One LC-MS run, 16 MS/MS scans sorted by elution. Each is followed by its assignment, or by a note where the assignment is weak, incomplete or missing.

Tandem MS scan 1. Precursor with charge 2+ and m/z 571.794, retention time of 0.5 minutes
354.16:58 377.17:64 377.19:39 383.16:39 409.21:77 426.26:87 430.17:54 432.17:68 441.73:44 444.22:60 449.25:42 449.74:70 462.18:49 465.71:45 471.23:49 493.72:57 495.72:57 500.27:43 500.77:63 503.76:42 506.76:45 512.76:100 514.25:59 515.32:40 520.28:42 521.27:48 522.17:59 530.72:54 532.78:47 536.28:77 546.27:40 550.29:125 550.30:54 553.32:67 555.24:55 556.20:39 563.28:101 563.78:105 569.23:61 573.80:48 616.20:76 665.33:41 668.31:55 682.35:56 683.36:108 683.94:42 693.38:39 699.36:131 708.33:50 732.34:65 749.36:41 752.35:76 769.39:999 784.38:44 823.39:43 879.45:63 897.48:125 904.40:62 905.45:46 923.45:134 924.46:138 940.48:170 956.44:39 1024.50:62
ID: TTK[Carbamyl]SEQHLR (likely)
Peak labels:
512.76 → y8-NH3++
521.27 → y8++
536.28 → y4-NH3
553.32 → y4
563.28 → p-NH3++
563.78 → p-NH3++ M+1
665.33 → y5-NH3
682.35 → y5
752.35 → y6-NH3
769.39 → y6
923.45 → y7-NH3
924.46 → y7-NH3 M+1
940.48 → y7
1024.50 → y8-NH3

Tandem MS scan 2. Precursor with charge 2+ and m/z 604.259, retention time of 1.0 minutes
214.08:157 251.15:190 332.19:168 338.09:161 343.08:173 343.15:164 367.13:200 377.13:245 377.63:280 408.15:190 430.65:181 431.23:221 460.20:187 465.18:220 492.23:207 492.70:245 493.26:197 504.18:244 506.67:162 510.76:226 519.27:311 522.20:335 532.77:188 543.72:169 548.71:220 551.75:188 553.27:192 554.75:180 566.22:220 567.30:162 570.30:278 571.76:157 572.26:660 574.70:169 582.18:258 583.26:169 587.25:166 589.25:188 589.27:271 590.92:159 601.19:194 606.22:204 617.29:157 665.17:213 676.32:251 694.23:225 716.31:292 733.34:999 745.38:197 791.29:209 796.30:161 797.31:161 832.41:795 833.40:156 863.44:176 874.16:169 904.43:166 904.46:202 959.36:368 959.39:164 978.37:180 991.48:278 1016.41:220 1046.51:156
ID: GC[Carbamidomethyl]SAVGAQN[Deamidated]SQK (long shot); or GC[Carbamidomethyl]SAVGAQNSQ[Deamidated]K (long shot); or GC[Carbamidomethyl]SAVGAQ[Deamidated]NSQK (long shot)
Same sequence; the site is what is uncertain.
Peak labels under the best match:
460.20 → y4-NH3
676.32 → y6
716.31 → y7-NH3
733.34 → y7
832.41 → y8

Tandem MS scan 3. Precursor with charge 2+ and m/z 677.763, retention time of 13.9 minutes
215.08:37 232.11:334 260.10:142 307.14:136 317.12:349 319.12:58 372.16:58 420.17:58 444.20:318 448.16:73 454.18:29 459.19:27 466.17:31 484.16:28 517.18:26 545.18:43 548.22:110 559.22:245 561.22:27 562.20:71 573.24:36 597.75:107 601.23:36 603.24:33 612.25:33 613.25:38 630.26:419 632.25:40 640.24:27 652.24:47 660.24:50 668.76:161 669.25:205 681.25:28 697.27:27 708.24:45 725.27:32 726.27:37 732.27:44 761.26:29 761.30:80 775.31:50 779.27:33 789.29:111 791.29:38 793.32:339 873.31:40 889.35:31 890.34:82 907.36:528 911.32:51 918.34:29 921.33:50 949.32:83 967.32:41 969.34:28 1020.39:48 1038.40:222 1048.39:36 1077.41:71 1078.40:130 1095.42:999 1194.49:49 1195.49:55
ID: C[Carbamidomethyl]VGMNYADHC[Carbamidomethyl]K (near certain)
Mods: carbamidomethylation on C1 and carbamidomethylation on C10 | Theoretical neutral mass: 1353.5264 Da | Share of listed intensity explained: 83% | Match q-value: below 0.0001 | Order not shown by the fragments: C10-K11
Peak labels:
232.11 → a2
260.10 → b2
307.14 → y2
317.12 → b3
420.17 → a4
444.20 → y3
448.16 → b4
454.18 → y7++
466.17 → int(GMNY)
484.16 → int(ADHC[Carbamidomethyl])
545.18 → b5-NH3
548.22 → y9++
559.22 → y4
562.20 → b5
597.75 → y10++
612.25 → y5-H2O
630.26 → y5
668.76 → p-H2O++
669.25 → p-NH3++
697.27 → a6
708.24 → b6-NH3
725.27 → b6
775.31 → y6-H2O
779.27 → b7-NH3
793.32 → y6
889.35 → y7-H2O
890.34 → y7-NH3
907.36 → y7
911.32 → b8
1020.39 → y8-H2O
1038.40 → y8
1048.39 → b9
1077.41 → y9-H2O
1078.40 → y9-NH3
1095.42 → y9
1194.49 → y10
1195.49 → y10 M+1

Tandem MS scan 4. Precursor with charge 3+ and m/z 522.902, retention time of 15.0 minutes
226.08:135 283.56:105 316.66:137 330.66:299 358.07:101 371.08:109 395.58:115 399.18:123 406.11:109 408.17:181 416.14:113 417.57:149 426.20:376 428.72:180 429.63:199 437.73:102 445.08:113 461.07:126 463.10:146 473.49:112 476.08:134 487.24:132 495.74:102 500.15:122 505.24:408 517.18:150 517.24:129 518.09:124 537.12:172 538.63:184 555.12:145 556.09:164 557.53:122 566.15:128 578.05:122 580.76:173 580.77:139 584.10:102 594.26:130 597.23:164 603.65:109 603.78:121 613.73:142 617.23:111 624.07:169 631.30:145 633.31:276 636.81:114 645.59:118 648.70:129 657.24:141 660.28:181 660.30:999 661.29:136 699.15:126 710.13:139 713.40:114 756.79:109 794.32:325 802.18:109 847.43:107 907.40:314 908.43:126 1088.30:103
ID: no reliable match

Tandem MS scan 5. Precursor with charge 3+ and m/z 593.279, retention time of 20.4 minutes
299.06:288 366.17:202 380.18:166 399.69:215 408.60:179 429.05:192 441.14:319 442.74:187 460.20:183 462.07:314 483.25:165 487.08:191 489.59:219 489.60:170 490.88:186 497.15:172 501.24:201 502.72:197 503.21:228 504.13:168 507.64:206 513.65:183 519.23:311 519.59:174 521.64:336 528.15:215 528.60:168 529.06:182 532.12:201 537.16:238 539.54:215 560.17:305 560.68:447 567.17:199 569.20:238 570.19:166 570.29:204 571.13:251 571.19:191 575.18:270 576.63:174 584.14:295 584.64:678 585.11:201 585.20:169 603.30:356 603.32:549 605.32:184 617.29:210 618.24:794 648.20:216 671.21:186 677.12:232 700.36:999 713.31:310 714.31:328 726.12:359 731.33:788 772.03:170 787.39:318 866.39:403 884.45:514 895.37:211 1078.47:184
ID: C[Pyro-carbamidomethyl]LHHSIYPSPGNKER (long shot)
Peak labels:
366.17 → b6++
442.74 → y8++
501.24 → int(HSIY)
603.32 → y5
618.24 → b5
700.36 → y6
713.31 → b6-H2O
731.33 → b6
787.39 → y7
884.45 → y8
1078.47 → b9

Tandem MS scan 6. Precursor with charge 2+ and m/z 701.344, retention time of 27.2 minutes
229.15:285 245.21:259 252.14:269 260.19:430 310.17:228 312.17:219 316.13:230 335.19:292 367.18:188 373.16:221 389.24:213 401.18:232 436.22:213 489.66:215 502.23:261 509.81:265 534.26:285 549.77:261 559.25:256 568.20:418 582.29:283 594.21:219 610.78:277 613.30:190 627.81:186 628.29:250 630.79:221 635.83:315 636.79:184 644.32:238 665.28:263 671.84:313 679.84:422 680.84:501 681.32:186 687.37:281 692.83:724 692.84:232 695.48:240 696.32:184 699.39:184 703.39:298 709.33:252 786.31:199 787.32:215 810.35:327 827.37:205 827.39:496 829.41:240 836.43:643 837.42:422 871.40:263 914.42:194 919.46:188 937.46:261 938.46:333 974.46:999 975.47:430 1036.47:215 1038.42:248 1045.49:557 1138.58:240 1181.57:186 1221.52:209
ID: NK[Carbamyl]AAFHDWELK (very likely)
Mods: carbamylation on K2 | Theoretical neutral mass: 1400.6837 Da | Share of listed intensity explained: 25% | Order not shown by the fragments: K2-A3, H6-D7
Peak labels:
260.19 → y2
389.24 → y3
549.77 → y9-H2O++
628.29 → b10++
644.32 → y10++
692.83 → p-NH3++
810.35 → b7-NH3
827.37 → b7
827.39 → y6
974.46 → y7
1045.49 → y8

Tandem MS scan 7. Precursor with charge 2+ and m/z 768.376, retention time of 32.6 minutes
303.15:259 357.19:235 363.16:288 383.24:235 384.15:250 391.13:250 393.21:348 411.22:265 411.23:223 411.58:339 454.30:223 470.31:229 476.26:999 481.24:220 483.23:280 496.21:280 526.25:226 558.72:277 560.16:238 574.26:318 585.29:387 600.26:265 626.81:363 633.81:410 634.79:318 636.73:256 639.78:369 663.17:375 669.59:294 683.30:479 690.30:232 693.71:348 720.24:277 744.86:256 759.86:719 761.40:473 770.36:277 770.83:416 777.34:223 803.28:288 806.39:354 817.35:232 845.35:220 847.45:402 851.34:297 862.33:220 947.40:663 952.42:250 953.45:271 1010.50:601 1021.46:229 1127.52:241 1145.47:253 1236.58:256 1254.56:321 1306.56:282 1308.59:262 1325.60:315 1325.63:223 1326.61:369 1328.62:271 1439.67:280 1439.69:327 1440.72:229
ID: PLAEDYSGNISLEK (very likely)
Mods: none | Theoretical neutral mass: 1534.7515 Da | Share of listed intensity explained: 26% | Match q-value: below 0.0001 | Order not shown by the fragments: P1-L2, S7-N9, S11-K14
Peak labels:
393.21 → b4-H2O
411.22 → b4
476.26 → y4
526.25 → b5
759.86 → p-NH3++
847.45 → y8
947.40 → b9
1010.50 → y9
1236.58 → y11-H2O
1254.56 → y11
1308.59 → y12-NH3
1325.63 → y12

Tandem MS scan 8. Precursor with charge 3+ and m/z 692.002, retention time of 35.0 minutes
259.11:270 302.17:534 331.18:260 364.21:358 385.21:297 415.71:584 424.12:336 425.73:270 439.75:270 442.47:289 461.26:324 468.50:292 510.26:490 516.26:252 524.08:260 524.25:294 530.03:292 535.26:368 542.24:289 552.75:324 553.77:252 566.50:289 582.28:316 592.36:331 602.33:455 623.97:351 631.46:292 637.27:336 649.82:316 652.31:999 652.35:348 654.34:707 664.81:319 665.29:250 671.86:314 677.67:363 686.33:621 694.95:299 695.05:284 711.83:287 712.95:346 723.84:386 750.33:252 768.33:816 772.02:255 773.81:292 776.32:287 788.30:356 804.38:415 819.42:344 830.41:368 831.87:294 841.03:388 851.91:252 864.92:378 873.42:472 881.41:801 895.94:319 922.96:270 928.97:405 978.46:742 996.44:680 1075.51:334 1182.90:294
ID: FT[Dehydrated]VHGKPTVEDLEEFSEK (long shot)
Peak labels:
425.73 → b8++
510.26 → y4
524.25 → b5
542.24 → int(PTVED)
582.28 → y15+++
652.35 → b6
686.33 → p-NH3+++
711.83 → y12++
750.33 → y6-H2O
768.33 → y6
804.38 → y14++
881.41 → y7
996.44 → y8

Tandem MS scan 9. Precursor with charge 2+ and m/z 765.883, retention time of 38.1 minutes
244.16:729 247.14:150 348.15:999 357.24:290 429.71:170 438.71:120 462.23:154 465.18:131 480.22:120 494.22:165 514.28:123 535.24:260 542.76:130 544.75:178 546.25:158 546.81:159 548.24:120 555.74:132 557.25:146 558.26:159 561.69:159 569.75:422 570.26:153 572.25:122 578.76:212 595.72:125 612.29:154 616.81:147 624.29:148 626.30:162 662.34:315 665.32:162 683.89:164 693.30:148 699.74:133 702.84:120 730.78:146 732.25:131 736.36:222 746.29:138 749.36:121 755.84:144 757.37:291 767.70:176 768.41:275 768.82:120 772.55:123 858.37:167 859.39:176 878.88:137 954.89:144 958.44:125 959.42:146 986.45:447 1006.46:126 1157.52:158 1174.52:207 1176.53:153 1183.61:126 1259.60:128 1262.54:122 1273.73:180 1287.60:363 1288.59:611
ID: none found

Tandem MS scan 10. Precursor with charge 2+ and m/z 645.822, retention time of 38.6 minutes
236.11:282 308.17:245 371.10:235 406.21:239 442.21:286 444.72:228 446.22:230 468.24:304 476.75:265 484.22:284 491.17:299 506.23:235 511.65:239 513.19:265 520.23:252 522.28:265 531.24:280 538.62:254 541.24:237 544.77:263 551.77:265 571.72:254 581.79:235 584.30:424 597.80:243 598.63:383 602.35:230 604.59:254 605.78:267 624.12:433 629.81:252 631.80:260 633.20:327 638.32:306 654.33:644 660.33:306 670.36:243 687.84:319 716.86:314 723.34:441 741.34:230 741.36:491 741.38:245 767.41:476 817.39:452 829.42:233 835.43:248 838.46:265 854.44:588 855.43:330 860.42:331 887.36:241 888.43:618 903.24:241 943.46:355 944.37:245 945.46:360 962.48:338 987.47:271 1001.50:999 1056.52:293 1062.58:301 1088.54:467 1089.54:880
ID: YALGFQHALSPS (likely)
Peak labels:
444.72 → b8++
544.77 → b10++
584.30 → b11-H2O++
817.39 → b7
888.43 → b8
943.46 → y9
1001.50 → b9
1088.54 → b10

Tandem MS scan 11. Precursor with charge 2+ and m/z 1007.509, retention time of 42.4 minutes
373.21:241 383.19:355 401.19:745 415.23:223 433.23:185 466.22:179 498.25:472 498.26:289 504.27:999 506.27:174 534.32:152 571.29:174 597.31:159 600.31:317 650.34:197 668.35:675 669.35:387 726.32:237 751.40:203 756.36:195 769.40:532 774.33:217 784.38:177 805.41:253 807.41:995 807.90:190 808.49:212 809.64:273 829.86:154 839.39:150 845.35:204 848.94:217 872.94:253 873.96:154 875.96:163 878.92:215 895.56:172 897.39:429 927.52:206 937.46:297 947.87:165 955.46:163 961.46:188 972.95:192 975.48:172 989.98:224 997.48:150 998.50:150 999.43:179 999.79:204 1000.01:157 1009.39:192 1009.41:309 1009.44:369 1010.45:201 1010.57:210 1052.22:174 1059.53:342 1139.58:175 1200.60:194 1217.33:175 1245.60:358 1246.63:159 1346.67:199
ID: VATEPVATWQDIQAAGTQK (very likely)
Mods: none | Theoretical neutral mass: 2013.0167 Da | Share of listed intensity explained: 43% | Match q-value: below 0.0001 | Order not shown by the fragments: V1-E4, Q10-A14, G16-K19
Peak labels:
373.21 → a4
383.19 → b4-H2O
401.19 → b4
415.23 → y4-H2O
433.23 → y4
498.26 → b5
504.27 → y5
597.31 → b6
650.34 → b7-H2O
668.35 → b7
751.40 → b8-H2O
769.40 → b8
807.41 → y15++
937.46 → b9-H2O
955.46 → b9
998.50 → p-H2O++
1059.53 → y10
1245.60 → y11
1346.67 → y12

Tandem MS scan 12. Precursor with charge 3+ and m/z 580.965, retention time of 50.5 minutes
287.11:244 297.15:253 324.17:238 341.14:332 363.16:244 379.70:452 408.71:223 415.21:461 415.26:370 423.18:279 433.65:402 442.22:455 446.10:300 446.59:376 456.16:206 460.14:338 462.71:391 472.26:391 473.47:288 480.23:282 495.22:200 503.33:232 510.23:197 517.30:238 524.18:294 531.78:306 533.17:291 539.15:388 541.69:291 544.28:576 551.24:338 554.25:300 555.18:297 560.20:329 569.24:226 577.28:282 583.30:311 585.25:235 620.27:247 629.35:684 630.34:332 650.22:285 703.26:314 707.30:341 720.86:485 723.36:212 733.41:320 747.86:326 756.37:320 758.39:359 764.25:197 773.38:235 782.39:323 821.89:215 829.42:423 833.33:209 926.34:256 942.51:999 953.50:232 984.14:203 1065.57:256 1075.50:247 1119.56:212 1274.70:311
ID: GGVQQDTILAEGLHFR (very likely)
Mods: none | Theoretical neutral mass: 1739.8955 Da | Share of listed intensity explained: 21% | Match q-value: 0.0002 | Order not shown by the fragments: G1-D6, T7-I8, G12-R16
Peak labels:
324.17 → b4-H2O
379.70 → y6++
415.21 → y7++
442.22 → y3-NH3
585.25 → b6
629.35 → y5
758.39 → y6
829.42 → y7
942.51 → y8

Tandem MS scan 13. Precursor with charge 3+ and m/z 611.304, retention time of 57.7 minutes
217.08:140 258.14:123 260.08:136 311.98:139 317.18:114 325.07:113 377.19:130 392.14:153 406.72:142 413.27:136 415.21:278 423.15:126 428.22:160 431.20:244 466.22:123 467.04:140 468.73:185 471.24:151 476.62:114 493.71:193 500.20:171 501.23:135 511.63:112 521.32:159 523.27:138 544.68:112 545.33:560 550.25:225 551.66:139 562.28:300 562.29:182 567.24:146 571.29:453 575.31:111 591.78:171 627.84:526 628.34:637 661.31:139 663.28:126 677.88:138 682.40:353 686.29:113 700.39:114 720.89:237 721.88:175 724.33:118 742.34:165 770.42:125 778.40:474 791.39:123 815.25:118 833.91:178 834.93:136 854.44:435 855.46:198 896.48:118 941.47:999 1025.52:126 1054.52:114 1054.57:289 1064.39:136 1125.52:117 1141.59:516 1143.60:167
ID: FEDSVISLSGDHSIIGR (near certain)
Mods: none | Theoretical neutral mass: 1830.9112 Da | Share of listed intensity explained: 49% | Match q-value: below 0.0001 | Order not shown by the fragments: F1-E2, S4-V5, G10-D11, S13-R17
Peak labels:
258.14 → int(LSG)
392.14 → b3
415.21 → int(DSVI)
471.24 → y9++
545.33 → y5
562.29 → y11-H2O++
571.29 → y11++
627.84 → y12++
628.34 → y12++ M+1
682.40 → y6
720.89 → y14++
778.40 → y15++
833.91 → y16-H2O++
854.44 → y8
941.47 → y9
1054.57 → y10
1141.59 → y11

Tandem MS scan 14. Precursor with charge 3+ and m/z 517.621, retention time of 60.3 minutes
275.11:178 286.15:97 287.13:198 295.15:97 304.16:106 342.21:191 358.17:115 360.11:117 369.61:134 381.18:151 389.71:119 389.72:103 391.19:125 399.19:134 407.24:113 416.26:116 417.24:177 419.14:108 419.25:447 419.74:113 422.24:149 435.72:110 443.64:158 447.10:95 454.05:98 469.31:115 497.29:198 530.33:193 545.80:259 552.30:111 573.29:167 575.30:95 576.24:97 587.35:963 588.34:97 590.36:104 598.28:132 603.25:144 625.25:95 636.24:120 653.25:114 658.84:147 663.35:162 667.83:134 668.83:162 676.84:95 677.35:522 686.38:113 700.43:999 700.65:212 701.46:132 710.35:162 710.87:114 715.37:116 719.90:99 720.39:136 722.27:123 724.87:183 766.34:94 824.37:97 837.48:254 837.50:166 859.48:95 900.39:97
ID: LLSFD[Dehydrated]GVHLGIIER (likely); or LLS[Dehydrated]FDGVHLGIIER (long shot)
Same sequence; the site is what is uncertain.
Peak labels under the best match:
286.15 → y2-H2O
287.13 → y2-NH3
304.16 → y2
342.21 → y6-NH3++
407.24 → int(GVHL)
417.24 → y3
419.25 → y7++
497.29 → y9++
530.33 → y4
545.80 → y10++
587.35 → y5
700.43 → y6
710.87 → y13-NH3++
837.50 → y7

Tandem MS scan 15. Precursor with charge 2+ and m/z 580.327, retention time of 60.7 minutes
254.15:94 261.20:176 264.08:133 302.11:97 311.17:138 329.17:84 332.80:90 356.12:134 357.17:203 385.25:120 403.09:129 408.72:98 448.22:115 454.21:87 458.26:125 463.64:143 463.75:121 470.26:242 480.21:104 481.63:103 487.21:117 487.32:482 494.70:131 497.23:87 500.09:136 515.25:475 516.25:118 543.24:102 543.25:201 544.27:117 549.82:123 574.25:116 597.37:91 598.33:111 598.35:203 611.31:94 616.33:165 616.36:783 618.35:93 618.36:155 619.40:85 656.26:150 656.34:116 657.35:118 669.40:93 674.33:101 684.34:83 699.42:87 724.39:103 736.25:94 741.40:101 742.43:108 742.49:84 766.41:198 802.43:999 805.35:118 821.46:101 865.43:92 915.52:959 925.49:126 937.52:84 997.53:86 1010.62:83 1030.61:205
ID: MLLWEGGLIK (likely)
Peak labels:
487.32 → y5
598.35 → y6-H2O
616.36 → y6
802.43 → y7
915.52 → y8
1010.62 → y9-H2O

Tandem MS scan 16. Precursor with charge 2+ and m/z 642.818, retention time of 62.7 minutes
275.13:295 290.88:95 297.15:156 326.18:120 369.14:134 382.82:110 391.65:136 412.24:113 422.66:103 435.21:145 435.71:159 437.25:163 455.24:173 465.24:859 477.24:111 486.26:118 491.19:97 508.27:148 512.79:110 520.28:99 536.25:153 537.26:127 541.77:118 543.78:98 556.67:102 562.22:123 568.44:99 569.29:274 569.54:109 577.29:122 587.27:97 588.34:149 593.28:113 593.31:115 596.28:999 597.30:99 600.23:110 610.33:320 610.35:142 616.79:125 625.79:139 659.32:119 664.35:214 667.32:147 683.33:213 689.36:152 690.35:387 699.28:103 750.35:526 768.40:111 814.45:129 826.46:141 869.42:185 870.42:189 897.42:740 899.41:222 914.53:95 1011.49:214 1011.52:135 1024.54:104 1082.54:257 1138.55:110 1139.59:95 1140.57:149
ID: DVLHMPGFLAGQ (near certain)
Mods: none | Theoretical neutral mass: 1283.6332 Da | Share of listed intensity explained: 35% | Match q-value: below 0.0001 | Order not shown by the fragments: D1-H4, P6-G7, A10-G11
Peak labels:
275.13 → y3
437.25 → a4
465.24 → b4
596.28 → b5
689.36 → y7
750.35 → b7
869.42 → a8
870.42 → a8 M+1
897.42 → b8
1138.55 → b11

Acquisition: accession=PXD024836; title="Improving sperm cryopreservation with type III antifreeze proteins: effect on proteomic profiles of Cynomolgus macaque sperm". Sample details: organism: Macaca fascicularis; material: sperm. Digest: trypsin. Instrument = timsTOF Pro.